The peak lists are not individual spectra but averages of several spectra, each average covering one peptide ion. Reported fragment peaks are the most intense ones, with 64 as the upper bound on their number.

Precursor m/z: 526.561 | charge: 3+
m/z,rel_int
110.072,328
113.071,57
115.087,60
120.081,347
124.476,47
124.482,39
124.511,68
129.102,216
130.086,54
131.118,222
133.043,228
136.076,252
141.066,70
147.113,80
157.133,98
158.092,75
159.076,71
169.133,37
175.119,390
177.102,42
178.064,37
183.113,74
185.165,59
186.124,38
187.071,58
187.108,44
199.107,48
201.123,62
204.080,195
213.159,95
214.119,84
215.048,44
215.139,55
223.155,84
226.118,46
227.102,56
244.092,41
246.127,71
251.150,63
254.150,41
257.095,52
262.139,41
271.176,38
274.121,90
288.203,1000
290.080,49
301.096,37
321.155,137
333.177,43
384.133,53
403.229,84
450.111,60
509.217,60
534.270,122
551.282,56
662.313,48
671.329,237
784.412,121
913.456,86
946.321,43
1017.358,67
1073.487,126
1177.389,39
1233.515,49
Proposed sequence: IC[Carbamidomethyl]AC[Carbamidomethyl]C[Carbamidomethyl]ELHMDIR (99%)
Mods: carbamidomethylation on C2, carbamidomethylation on C4 and carbamidomethylation on C5; Calculated monoisotopic mass: 1576.6619 Da; Explained intensity: 49%; Bond coverage: 10 of 11; Protein's organism: Escherichia coli
Fragment assignments:
110.07,H immonium
133.04,C(cam) immonium
158.09,y1-NH3
175.12,y1
223.16,int. LH-CO
246.13,a2
251.15,int. LH
271.18,y2-NH3
274.12,b2
288.20,y2
290.08,int. C[Carbamidomethyl]E
384.13,int. HMD
403.23,y3
450.11,int. C[Carbamidomethyl]C[Carbamidomethyl]E
534.27,y4
671.33,y5
784.41,y6
913.46,y7
1073.49,y8
1233.52,y9

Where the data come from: Sample species: Escherichia coli. Dissociation method: HCD.